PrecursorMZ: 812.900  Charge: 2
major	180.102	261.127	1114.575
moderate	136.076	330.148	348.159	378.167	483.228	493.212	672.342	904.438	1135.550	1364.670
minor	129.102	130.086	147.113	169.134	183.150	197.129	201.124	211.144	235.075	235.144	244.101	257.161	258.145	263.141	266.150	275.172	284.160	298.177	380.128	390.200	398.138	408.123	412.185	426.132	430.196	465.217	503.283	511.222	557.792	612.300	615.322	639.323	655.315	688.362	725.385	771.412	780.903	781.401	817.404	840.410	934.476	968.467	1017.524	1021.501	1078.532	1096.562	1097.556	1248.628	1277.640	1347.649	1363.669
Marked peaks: y1 +K 147.113; y2 +Q 275.172; y3 +D 390.200; y4 +L 503.283; y6 +GQ 688.362; y7 +E 817.404; y8 +S 904.438; y9 +L 1017.524; y10 +P 1114.575; y10++ 557.792; y11 +Y 1277.640; y11++ 639.323; y12 +S 1364.670; b2 +LM(ox) 261.127; b3 +S 348.159; b4 +Y 511.222; y1-H2O 129.102; y1-NH3 130.086; y2-H2O 257.161; y2-NH3 258.145; y10-H2O 1096.562; y10-NH3 1097.556; y12-NH3 1347.649; b2-CH4SO 197.129; b3-CH4SO 284.160; b3-H2O 330.148; b4-H2O 493.212; a4 483.228; precursor-CH4SO++ 780.903; int. PL-CO 183.150; int. LS 201.124; int. PL 211.144; int. M(ox)S 235.075; int. PLS 298.177; int. M(ox)SY-H2O 380.128; int. M(ox)SY 398.138; int. PLSEGQ 612.300; Imm-Y 136.076; precursor-CH4SO++ M+1 781.401
Suggested sequence: LM(ox)SYPLSEGQLDQK
Assignment confidence: confident
Theoretical neutral mass: 1623.7814 Da; Matched intensity: 66%; Backbone bonds with an ion: 11 of 13; Protein: Liver carboxylesterase 1 (CES1, P23141); Location: 363-376; Organism: Homo sapiens; Residues whose order the peaks leave open: L1-M2, G9-Q10

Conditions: In terms of species, the sample is from Homo sapiens. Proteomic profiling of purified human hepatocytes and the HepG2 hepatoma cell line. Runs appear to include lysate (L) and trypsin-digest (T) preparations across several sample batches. How were the ions fragmented? By HCD.